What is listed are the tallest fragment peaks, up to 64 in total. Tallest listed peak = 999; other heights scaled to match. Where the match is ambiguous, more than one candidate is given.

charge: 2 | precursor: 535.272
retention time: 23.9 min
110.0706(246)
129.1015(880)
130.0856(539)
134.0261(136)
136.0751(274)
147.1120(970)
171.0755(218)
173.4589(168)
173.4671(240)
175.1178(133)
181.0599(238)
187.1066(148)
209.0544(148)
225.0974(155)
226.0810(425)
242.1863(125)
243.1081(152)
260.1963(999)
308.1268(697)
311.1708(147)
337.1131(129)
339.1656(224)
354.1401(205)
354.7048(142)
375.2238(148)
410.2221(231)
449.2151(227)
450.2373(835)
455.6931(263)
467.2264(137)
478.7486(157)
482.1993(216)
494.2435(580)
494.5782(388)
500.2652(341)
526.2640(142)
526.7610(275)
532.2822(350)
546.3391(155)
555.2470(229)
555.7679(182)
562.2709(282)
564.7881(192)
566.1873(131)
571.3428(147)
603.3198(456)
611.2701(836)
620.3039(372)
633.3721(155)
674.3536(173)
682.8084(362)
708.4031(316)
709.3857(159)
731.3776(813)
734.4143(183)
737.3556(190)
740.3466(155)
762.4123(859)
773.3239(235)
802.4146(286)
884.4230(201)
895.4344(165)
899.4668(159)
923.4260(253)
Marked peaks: y1 +K at 147.11, y2 +C(cm) at 308.13, b4 at 546.34, b5 +S at 633.37, b6 +E at 762.41, b7 +C(cm) at 923.43, y1-H2O at 129.10, y1-NH3 at 130.09, a6 at 734.41, a7 at 895.43, precursor-H2O^2+ at 526.26, precursor-NH3^2+ at 526.76, imm Y at 136.08
Sequences that fit:
1. RIYLSEC(cm)K [95%]
Modifications: carboxymethylation on C7
Formula: C46H76N12O15S
Calculated monoisotopic mass: 1068.5274 Da
Intensity explained: 28%
Cleavages seen: 4 of 7
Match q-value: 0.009

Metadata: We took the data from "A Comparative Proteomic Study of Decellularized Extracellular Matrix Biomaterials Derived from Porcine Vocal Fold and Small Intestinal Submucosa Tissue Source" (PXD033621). Sample from Sus scrofa. Sample details: material: vocal fold; treatment: decellularized. Protein digestion was performed with trypsin. The instrument was Orbitrap Fusion.